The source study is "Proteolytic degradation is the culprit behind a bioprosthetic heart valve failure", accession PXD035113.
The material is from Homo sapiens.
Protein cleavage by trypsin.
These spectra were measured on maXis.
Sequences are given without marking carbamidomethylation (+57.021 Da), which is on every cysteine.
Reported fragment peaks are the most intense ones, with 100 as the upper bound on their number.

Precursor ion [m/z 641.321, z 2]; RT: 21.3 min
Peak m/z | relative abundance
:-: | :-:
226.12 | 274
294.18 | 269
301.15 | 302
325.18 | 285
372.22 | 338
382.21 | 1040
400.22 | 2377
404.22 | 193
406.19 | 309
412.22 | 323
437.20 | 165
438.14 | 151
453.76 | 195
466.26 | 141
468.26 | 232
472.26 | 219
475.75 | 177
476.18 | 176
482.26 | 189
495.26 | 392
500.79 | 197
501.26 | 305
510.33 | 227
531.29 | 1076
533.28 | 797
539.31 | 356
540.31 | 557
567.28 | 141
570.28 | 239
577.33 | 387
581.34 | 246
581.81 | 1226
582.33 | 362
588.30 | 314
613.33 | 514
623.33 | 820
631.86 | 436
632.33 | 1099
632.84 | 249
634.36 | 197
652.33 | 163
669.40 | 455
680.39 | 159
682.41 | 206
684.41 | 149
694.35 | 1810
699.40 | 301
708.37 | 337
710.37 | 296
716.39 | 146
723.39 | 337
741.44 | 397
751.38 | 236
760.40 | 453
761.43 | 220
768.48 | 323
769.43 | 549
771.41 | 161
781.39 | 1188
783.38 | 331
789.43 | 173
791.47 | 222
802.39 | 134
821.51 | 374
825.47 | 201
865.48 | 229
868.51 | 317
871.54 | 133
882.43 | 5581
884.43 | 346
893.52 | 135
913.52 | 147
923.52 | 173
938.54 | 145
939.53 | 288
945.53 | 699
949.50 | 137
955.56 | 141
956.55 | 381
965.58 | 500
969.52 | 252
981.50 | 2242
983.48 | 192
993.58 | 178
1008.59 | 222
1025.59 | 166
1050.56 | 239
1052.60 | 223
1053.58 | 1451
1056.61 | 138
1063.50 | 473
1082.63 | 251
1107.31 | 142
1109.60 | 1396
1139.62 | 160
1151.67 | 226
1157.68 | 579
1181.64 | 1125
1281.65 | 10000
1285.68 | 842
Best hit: GDKVTSYGGELR
Certainty: probable
Calculated monoisotopic mass: 1280.6361 Da; Intensity explained: 52%; Cleavages seen: 6 of 11; Protein match: Basement membrane-specific heparan sulfate proteoglycan core protein (HSPG2, P98160); Position in protein: 999-1010; Organism: Homo sapiens
Peak labels: y5 531.29, y6 694.35, y7 781.39, y8 882.43, y9 981.50, y10 1109.60, b3 301.15, b4 400.22, b5 501.26, b6 588.30, b7 751.38, b4-H2O 382.21, b6-H2O 570.28, p-H2O++ 632.33, p 1281.65